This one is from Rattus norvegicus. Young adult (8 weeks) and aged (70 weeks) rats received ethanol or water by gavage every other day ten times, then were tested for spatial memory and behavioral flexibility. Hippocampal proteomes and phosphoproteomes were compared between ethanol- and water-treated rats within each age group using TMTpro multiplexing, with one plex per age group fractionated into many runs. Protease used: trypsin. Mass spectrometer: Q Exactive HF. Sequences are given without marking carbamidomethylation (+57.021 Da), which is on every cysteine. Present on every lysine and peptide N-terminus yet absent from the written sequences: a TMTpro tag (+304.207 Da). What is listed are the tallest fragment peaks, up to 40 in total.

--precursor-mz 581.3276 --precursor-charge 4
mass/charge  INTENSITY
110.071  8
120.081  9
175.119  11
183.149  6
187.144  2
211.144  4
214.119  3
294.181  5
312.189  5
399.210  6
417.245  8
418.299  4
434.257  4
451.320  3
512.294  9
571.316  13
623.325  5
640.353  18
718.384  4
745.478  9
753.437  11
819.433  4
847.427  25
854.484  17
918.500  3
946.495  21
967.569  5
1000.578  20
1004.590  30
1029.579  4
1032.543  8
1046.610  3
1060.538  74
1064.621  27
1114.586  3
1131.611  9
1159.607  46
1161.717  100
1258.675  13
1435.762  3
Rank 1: EHFEVNVVPLTIQLSHR [confident, 99%]
Chemical formula: C99[13C]7H169N27[15N]2O29; Cleavages seen: 15 of 16; Precursor neutral mass: 2321.281 Da
Peaks accounted for: 110.071 imm(H); 120.081 imm(F); 175.119 y1; 183.149 int(PL-CO); 211.144 int(PL); 214.119 int(VN); 294.181 int(PLT-H2O); 312.189 int(PLT); 399.210 y3; 434.257 b1; 512.294 y4; 571.316 b2; 623.325 y5-NH3; 640.353 y5; 718.384 b3; 753.437 y6; 819.433 a4; 847.427 b4; 854.484 y7; 918.500 a5; 946.495 b5; 967.569 y8; 1032.543 a6; 1046.610 y9-H2O; 1060.538 b6; 1064.621 y9; 1131.611 a7; 1159.607 b7; 1258.675 b8